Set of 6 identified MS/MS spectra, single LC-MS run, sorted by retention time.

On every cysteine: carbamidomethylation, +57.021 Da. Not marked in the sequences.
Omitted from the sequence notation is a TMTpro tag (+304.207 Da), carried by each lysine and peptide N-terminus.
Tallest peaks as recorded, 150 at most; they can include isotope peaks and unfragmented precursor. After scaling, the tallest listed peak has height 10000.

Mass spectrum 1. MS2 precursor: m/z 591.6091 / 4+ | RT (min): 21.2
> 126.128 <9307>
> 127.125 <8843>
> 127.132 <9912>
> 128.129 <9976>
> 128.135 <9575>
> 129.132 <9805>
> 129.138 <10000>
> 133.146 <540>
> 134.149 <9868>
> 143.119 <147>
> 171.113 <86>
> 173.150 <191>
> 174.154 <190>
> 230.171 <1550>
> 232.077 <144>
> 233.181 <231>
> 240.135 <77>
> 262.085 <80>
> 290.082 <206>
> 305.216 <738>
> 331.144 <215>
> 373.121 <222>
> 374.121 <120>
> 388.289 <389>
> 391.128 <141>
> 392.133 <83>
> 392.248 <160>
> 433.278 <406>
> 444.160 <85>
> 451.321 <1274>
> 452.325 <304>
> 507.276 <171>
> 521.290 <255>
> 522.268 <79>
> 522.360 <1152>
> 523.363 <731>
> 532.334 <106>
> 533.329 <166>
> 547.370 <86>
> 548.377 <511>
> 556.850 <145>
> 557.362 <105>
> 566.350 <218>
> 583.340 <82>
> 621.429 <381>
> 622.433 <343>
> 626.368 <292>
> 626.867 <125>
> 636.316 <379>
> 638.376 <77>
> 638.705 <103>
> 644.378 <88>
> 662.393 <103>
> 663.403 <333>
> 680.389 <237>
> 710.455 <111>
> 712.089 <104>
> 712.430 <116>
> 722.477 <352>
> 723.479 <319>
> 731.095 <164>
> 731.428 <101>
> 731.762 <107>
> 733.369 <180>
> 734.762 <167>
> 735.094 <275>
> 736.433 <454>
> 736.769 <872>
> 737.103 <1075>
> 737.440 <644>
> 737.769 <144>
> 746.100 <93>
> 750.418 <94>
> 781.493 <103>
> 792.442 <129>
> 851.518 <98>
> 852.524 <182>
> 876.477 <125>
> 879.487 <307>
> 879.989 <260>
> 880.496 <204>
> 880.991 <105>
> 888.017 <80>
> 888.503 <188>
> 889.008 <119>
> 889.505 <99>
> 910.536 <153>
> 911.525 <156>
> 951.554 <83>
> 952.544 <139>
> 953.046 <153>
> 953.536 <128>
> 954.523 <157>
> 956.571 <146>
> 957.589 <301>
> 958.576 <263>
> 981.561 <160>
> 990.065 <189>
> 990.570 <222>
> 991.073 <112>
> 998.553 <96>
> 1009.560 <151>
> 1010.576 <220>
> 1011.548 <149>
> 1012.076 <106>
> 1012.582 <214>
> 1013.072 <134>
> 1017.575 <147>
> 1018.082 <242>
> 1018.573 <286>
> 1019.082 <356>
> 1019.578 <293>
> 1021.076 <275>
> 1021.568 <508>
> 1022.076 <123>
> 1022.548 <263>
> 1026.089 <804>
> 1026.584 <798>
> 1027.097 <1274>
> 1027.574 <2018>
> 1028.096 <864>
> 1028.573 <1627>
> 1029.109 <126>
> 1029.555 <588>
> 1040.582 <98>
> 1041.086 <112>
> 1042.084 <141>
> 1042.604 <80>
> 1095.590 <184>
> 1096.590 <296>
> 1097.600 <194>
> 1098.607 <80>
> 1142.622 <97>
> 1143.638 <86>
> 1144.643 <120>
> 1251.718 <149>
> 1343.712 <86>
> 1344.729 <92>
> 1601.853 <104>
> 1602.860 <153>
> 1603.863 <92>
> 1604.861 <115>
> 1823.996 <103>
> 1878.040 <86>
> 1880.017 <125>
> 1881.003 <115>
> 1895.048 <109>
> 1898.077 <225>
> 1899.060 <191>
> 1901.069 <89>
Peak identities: reporter ion (126.128), reporter ion (127.125), reporter ion (127.132), reporter ion (128.129), reporter ion (128.135), reporter ion (129.132), reporter ion (129.138), reporter ion (133.146), reporter ion (134.149), intact tag (305.216), b1 (433.278), y1 (451.321), y1+i (452.325), b4^2 (533.329), y4^2 (556.850), y2 (566.350), b6^2 (626.368), b6^2+i (626.867), b9^3 (638.376), b9^3+i (638.705), y9^3 (644.378), y3-H2O (662.393), y3 (680.389), b6 (1251.718), b9-H2O (1895.048)
Shortlist: {"QKAEADKNDK": "90%"}
Monoisotopic mass: 2362.3962 Da

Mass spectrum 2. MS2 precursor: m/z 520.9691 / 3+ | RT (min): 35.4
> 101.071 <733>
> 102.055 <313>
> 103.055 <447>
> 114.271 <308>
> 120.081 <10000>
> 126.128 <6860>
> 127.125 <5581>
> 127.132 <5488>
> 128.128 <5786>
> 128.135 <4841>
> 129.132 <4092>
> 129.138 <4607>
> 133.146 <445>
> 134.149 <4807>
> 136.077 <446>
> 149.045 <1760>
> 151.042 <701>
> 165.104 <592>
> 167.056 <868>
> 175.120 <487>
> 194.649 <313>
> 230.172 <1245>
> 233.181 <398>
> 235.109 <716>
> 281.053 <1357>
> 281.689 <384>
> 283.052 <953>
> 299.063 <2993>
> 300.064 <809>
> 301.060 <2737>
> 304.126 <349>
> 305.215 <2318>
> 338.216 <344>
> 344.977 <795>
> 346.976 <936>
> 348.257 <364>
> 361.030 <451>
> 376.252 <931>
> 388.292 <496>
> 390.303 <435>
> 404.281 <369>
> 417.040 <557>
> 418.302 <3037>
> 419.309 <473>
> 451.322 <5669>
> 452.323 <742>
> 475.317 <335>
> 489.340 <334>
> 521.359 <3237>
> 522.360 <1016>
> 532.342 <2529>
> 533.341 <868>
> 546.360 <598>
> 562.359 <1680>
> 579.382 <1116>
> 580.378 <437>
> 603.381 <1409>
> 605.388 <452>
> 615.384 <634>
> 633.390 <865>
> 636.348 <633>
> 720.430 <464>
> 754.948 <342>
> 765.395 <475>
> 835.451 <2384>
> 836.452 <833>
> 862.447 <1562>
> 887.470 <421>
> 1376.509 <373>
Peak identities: immonium Q (101.071), immonium F (120.081), reporter ion (126.128), reporter ion (127.125), reporter ion (127.132), reporter ion (128.128), reporter ion (128.135), reporter ion (129.132), reporter ion (129.138), reporter ion (133.146), reporter ion (134.149), intact tag (305.215), a1 (390.303), b1 (418.302), b1+i (419.309), y1 (451.322), y1+i (452.323), b2 (532.342), b2+i (533.341), y2-NH3 (562.359), y2 (579.382), a3 (605.388), b3-H2O (615.384), b3 (633.390), b4 (720.430), b5 (835.451), b5+i (836.452)
Shortlist: {"LNTSDFQK": "99%"}
Monoisotopic mass: 1559.8805 Da

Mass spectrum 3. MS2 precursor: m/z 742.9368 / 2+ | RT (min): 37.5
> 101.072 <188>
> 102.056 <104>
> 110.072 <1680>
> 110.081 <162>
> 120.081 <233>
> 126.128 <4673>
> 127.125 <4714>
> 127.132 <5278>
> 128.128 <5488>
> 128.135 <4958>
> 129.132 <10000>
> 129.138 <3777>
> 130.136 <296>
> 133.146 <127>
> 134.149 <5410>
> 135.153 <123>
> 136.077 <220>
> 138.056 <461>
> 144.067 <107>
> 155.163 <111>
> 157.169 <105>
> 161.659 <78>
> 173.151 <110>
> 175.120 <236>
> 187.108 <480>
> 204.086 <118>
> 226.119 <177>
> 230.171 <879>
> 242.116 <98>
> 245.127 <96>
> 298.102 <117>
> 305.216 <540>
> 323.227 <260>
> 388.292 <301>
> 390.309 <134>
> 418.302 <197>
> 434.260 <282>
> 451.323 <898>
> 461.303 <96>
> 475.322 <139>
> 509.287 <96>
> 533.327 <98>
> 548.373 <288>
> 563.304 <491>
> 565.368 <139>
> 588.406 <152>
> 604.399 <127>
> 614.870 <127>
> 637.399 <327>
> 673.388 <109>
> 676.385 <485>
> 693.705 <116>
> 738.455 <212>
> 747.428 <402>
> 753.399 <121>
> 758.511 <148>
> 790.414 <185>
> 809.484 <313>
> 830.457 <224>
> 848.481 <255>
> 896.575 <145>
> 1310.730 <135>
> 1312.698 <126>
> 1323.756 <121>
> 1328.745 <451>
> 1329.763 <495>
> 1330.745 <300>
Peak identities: immonium E (102.056), reporter ion (126.128), reporter ion (127.125), reporter ion (127.132), reporter ion (128.128), reporter ion (128.135), reporter ion (129.132), reporter ion (129.138), reporter ion (130.136), reporter ion (133.146), reporter ion (134.149), reporter ion (135.153), intact tag (305.216), b1 (434.260), y1 (451.323), b2 (563.304), y2 (637.399), b3 (676.385), y3 (738.455), b4 (747.428), y4 (809.484), b5-H2O (830.457), b5 (848.481)
Shortlist: {"EEIATWK": "99%"}
Monoisotopic mass: 1483.8532 Da

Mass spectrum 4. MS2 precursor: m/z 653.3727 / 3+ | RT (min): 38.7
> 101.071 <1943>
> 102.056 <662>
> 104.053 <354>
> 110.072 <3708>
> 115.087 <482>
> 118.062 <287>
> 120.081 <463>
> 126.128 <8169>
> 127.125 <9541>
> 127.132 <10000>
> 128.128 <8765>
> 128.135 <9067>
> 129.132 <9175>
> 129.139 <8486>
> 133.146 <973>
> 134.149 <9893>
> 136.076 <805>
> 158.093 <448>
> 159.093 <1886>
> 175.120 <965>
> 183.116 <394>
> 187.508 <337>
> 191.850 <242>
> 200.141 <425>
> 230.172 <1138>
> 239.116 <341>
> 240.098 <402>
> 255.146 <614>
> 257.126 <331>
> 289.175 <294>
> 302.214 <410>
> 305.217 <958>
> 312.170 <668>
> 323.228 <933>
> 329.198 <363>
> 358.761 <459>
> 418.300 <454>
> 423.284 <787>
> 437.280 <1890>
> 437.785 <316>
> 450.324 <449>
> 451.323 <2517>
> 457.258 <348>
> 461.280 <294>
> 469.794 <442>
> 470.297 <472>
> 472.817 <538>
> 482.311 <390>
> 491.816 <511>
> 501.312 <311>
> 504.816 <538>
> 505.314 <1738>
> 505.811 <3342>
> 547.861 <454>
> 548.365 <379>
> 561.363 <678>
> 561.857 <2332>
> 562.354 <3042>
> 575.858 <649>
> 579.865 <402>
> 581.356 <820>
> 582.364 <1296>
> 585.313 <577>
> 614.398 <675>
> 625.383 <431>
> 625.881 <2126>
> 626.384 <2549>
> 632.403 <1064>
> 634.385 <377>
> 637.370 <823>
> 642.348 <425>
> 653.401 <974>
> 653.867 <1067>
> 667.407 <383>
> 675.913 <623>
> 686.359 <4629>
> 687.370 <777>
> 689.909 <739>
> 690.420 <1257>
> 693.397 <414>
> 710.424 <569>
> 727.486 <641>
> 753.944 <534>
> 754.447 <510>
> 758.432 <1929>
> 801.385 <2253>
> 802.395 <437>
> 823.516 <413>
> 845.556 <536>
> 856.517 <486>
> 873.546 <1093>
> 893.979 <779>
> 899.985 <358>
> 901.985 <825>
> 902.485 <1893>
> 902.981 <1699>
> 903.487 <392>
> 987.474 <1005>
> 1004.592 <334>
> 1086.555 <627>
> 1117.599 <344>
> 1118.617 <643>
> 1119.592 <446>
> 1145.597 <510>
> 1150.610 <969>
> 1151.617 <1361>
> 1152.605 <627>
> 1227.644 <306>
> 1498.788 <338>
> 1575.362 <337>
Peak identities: immonium Q (101.071), immonium E (102.056), reporter ion (126.128), reporter ion (127.125), reporter ion (127.132), reporter ion (128.128), reporter ion (128.135), reporter ion (129.132), reporter ion (129.139), reporter ion (133.146), reporter ion (134.149), y1-NH3 (158.093), immonium W (159.093), y1 (175.120), y2-NH3 (255.146), intact tag (305.217), y3-NH3 (312.170), y3 (329.198), b5^2 (437.280), b5^2+i (437.785), y4 (457.258), b2-NH3 (501.312), b7^2 (579.865), y5 (585.313), b3-NH3 (614.398), y6 (686.359), b4-NH3 (727.486), a5 (845.556), b5-NH3 (856.517), b5 (873.546)
Shortlist: {"RGILEVWNTQQGPR": "90%"}
Monoisotopic mass: 1957.0818 Da

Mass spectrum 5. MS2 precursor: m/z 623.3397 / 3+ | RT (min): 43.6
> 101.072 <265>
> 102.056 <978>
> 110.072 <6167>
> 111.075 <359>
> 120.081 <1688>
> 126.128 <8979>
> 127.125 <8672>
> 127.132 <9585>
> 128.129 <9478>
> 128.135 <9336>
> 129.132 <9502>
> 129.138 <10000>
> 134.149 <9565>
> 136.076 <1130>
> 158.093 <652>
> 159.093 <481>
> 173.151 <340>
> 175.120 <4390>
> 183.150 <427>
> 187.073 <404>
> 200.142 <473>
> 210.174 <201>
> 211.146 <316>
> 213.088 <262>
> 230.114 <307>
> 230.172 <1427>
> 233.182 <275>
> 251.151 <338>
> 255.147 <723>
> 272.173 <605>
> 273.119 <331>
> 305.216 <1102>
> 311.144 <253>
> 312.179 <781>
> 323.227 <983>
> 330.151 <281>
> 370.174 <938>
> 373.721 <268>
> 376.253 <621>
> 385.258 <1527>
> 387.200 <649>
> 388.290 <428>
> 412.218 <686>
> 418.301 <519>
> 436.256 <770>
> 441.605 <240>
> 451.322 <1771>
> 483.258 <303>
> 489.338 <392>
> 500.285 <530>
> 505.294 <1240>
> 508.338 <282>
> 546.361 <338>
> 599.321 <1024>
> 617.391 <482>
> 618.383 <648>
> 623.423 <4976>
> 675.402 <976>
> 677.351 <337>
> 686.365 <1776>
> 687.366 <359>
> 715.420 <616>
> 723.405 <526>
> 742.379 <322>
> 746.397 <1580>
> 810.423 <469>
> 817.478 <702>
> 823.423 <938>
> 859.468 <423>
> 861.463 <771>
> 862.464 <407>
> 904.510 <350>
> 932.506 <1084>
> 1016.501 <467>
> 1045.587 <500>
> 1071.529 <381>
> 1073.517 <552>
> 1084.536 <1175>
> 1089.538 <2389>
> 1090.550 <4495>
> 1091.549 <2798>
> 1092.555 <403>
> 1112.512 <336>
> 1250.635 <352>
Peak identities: immonium E (102.056), immonium H (110.072), immonium H+i (111.075), reporter ion (126.128), reporter ion (127.125), reporter ion (127.132), reporter ion (128.129), reporter ion (128.135), reporter ion (129.132), reporter ion (129.138), reporter ion (134.149), y1-NH3 (158.093), immonium W (159.093), y1 (175.120), int(LP-CO) (183.150), int(GE) (187.073), int(LP) (211.146), int(LH) (251.151), y2-NH3 (255.147), y2 (272.173), intact tag (305.216), b1 (376.253), y3 (385.258), y6^2 (412.218), y4-NH3 (483.258), y4 (500.285), b2 (505.294), b3 (618.383), b4 (675.402), y5 (686.365), y5+i (687.366), b11^2 (742.379), y6 (823.423), b6 (861.463), b6+i (862.464), a7 (904.510), b7 (932.506), b8 (1045.587), y11 (1250.635)
Shortlist: {"AELGEGALHWDLPR": "99%"}
Monoisotopic mass: 1866.9913 Da

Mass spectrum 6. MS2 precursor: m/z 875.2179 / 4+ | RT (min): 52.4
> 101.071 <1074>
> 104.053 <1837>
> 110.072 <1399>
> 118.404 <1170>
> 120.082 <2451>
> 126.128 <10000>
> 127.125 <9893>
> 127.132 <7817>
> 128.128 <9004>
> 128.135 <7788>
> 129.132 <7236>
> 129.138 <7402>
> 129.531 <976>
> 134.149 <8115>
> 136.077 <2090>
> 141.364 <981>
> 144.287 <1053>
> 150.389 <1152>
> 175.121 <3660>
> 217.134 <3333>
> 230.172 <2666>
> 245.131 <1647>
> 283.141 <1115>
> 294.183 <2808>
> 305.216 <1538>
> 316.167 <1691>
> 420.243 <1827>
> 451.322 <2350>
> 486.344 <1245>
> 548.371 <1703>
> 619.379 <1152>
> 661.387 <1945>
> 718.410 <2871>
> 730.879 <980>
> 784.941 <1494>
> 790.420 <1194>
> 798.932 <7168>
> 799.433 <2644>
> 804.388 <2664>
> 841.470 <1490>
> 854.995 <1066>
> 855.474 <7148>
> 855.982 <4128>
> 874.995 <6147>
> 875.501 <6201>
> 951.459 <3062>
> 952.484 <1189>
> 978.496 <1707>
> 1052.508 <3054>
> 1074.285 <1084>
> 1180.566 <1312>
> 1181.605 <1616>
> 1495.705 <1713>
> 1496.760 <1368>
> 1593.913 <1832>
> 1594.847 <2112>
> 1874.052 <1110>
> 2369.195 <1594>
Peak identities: immonium Q (101.071), immonium M (104.053), immonium F (120.082), reporter ion (126.128), reporter ion (127.125), reporter ion (127.132), reporter ion (128.128), reporter ion (128.135), reporter ion (129.132), reporter ion (129.138), reporter ion (134.149), y1 (175.121), int(PF-CO) (217.134), int(PF) (245.131), int(PPV) (294.183), intact tag (305.216), int(PFA) (316.167), b1 (420.243), int(GEK) (619.379), b3 (661.387), b4 (718.410), b9-NH3^2 (790.420), b9^2 (798.932), b9^2+i (799.433), y7 (804.388), b10^2 (855.474), b10^2+i (855.982), y8 (951.459), b6 (978.496), y9 (1052.508), y10 (1180.566)
Shortlist: {"DLQGMEGEKLPPVPFAQTFGTNLEDR": "90%"}
Monoisotopic mass: 3496.8158 Da

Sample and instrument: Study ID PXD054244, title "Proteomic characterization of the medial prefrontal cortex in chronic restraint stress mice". The material is from Mus musculus. Conditions of this sample: material: medial prefrontal cortex. The enzyme used for digestion was trypsin. Acquisition instrument: Orbitrap Fusion Lumos.